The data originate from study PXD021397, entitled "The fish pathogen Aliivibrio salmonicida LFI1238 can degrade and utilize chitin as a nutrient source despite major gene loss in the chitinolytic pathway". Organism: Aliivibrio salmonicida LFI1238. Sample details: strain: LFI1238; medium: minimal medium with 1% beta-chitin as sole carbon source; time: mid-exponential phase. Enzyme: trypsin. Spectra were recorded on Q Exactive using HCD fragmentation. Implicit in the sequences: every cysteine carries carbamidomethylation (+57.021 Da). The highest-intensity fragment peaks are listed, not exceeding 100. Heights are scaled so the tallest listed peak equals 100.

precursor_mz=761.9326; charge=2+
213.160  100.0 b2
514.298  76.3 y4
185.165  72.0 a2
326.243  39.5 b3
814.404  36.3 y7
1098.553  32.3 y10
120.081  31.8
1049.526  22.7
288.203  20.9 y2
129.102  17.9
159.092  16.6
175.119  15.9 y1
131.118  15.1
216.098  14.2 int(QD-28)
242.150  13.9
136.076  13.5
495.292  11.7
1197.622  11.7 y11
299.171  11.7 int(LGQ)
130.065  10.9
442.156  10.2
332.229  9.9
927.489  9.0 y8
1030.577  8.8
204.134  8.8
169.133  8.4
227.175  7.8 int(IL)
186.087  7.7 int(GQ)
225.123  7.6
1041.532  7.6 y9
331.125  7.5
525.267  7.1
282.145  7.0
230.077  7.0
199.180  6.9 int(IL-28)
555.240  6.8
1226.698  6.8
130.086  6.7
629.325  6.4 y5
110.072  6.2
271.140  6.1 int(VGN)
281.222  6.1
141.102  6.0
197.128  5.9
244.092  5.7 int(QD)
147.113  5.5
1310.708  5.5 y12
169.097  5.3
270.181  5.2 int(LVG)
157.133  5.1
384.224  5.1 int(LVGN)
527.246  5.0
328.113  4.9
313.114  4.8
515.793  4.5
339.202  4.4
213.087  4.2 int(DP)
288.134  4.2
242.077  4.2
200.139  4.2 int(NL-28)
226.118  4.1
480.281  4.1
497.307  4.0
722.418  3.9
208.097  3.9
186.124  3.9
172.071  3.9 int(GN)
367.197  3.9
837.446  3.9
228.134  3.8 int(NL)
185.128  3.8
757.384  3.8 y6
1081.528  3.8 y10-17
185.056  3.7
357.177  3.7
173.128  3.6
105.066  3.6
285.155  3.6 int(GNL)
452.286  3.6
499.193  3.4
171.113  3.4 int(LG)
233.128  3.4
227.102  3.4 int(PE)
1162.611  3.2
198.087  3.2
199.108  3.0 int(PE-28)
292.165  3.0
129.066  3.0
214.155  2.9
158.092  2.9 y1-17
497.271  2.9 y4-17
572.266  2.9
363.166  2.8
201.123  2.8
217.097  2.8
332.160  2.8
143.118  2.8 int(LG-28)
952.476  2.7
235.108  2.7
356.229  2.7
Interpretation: VILVGNLGQDPEIR
Conf.: confident
Mods: none | Bonds covered: 11 of 13 | Species: Aliivibrio salmonicida | Order not shown by the fragments: V1-I2, P11-E12